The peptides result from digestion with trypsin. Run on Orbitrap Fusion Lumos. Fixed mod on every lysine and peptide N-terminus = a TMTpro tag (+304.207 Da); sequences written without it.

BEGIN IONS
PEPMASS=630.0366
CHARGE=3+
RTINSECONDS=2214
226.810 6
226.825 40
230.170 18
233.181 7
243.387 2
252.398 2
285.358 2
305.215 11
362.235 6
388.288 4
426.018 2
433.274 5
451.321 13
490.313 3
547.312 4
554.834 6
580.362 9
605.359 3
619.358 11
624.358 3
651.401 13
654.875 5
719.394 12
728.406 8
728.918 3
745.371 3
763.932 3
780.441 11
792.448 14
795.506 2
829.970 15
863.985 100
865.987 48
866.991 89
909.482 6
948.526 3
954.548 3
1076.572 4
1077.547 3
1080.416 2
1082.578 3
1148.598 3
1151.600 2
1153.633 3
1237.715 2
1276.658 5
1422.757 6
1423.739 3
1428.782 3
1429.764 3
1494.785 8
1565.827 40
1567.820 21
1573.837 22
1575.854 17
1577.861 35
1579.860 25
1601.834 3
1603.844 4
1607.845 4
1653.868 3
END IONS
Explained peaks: 451.32: y1, 651.40: y3, 719.39: b8++, 619.36: b6++, 305.22: whole tag, 780.44: y4, 580.36: y2, 909.48: y5, 362.24: b1, 554.83: b5++, 654.88: b7++, 433.27: b2, 547.31: b3, 763.93: y8++, 624.36: p-NH3+++, 490.31: b4++, 1237.72: b6
Call: GANKEEAEK
ID confidence: 0.99
Chemical formula: C63[13C]21H141N15[15N]6O26
Mass error: -0.2 ppm
Matched intensity: 17%
Cleavages seen: 8 of 8
Residues the ladder does not order: none